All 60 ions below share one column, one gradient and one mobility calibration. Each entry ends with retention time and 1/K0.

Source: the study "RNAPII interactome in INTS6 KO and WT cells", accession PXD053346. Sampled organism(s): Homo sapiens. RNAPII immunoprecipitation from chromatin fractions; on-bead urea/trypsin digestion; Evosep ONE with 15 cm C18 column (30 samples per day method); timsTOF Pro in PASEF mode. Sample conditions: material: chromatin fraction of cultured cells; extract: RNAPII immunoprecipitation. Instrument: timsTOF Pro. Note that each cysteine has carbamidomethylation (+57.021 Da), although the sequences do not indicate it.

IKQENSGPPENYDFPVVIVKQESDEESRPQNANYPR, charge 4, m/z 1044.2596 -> 1/K0 1.119, RT 26.3 min
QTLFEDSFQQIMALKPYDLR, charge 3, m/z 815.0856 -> 1/K0 1.043, RT 42.6 min
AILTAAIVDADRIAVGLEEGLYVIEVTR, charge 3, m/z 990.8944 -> 1/K0 1.194, RT 43.0 min
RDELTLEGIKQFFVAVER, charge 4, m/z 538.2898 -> 1/K0 0.791, RT 41.5 min
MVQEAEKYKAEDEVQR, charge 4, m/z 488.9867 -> 1/K0 0.784, RT 11.5 min
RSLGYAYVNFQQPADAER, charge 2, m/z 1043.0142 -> 1/K0 1.173, RT 23.6 min
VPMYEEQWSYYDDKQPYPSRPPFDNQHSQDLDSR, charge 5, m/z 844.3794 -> 1/K0 0.975, RT 26.7 min
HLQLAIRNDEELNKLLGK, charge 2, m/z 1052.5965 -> 1/K0 1.225, RT 27.6 min
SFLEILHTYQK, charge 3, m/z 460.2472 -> 1/K0 0.804, RT 30.9 min
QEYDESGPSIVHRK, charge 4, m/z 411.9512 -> 1/K0 0.699, RT 10.8 min
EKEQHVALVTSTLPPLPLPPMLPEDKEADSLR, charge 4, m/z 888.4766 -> 1/K0 0.945, RT 37.3 min
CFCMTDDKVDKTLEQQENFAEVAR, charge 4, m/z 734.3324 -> 1/K0 0.916, RT 27.0 min
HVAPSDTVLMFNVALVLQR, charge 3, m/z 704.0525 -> 1/K0 0.986, RT 42.5 min
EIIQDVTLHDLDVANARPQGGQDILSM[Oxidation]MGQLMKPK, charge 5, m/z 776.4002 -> 1/K0 1.009, RT 38.7 min
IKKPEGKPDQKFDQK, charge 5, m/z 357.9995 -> 1/K0 0.702, RT 6.3 min
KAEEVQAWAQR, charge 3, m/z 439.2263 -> 1/K0 0.735, RT 13.3 min
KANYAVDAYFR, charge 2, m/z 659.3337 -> 1/K0 0.934, RT 20.5 min
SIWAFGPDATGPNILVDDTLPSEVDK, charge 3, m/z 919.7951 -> 1/K0 0.962, RT 42.7 min
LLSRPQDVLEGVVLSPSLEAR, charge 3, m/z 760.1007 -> 1/K0 1.017, RT 36.0 min
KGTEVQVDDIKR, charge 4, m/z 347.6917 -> 1/K0 0.702, RT 10.1 min
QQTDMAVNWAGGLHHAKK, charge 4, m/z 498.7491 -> 1/K0 0.762, RT 16.0 min
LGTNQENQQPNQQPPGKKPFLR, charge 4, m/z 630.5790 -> 1/K0 0.859, RT 12.8 min
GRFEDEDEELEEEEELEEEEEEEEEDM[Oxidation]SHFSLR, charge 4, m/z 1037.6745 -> 1/K0 1.054, RT 30.1 min
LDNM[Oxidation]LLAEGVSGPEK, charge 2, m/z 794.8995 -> 1/K0 1.022, RT 23.9 min
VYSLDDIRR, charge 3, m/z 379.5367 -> 1/K0 0.712, RT 18.2 min
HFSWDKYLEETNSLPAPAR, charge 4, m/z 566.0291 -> 1/K0 0.874, RT 29.9 min
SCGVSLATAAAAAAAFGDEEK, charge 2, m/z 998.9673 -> 1/K0 1.148, RT 36.2 min
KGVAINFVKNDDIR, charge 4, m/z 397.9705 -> 1/K0 0.754, RT 18.6 min
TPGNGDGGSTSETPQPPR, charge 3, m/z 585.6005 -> 1/K0 0.839, RT 10.8 min
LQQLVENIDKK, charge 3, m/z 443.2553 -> 1/K0 0.753, RT 15.9 min
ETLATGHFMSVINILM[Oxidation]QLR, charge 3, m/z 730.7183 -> 1/K0 0.973, RT 42.8 min
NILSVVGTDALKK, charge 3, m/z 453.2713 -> 1/K0 0.781, RT 27.0 min
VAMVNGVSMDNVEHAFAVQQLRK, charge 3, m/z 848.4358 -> 1/K0 1.061, RT 30.5 min
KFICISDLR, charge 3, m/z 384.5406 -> 1/K0 0.705, RT 23.2 min
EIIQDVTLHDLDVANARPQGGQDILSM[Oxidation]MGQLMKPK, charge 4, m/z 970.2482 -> 1/K0 1.123, RT 38.7 min
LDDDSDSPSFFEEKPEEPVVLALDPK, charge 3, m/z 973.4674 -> 1/K0 1.053, RT 36.7 min
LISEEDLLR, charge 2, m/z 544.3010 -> 1/K0 0.848, RT 26.3 min
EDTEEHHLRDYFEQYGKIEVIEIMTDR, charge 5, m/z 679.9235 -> 1/K0 0.905, RT 38.3 min
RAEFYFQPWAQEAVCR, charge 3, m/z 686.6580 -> 1/K0 0.843, RT 31.5 min
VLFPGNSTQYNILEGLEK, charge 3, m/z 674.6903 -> 1/K0 0.920, RT 39.2 min
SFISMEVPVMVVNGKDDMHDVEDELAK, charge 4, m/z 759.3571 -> 1/K0 0.950, RT 38.6 min
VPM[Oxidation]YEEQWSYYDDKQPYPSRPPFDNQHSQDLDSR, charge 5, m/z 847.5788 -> 1/K0 0.958, RT 25.2 min
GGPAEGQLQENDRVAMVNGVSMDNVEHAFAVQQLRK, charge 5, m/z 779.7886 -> 1/K0 0.978, RT 30.4 min
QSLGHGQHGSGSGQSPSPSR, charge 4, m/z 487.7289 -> 1/K0 0.762, RT 5.0 min
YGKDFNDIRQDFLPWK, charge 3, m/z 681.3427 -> 1/K0 0.862, RT 31.4 min
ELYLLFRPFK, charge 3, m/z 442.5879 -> 1/K0 0.788, RT 36.2 min
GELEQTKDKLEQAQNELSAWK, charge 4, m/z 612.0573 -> 1/K0 0.857, RT 29.8 min
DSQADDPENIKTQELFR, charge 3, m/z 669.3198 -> 1/K0 0.847, RT 23.6 min
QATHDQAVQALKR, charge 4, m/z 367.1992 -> 1/K0 0.725, RT 8.4 min
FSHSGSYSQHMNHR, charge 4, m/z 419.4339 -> 1/K0 0.715, RT 6.5 min
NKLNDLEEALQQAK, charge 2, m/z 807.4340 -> 1/K0 1.049, RT 28.0 min
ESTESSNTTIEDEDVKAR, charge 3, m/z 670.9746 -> 1/K0 0.891, RT 11.5 min
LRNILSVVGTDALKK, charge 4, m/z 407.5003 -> 1/K0 0.743, RT 26.3 min
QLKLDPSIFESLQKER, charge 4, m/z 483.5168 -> 1/K0 0.805, RT 31.5 min
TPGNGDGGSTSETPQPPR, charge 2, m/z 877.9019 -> 1/K0 1.011, RT 10.7 min
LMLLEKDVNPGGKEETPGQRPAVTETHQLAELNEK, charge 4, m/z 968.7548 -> 1/K0 1.000, RT 22.7 min
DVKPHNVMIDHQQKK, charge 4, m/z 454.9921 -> 1/K0 0.763, RT 7.3 min
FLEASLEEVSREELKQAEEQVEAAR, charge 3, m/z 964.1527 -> 1/K0 1.056, RT 37.4 min
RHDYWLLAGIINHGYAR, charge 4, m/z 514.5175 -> 1/K0 0.788, RT 31.6 min
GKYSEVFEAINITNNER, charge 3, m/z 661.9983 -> 1/K0 0.913, RT 28.6 min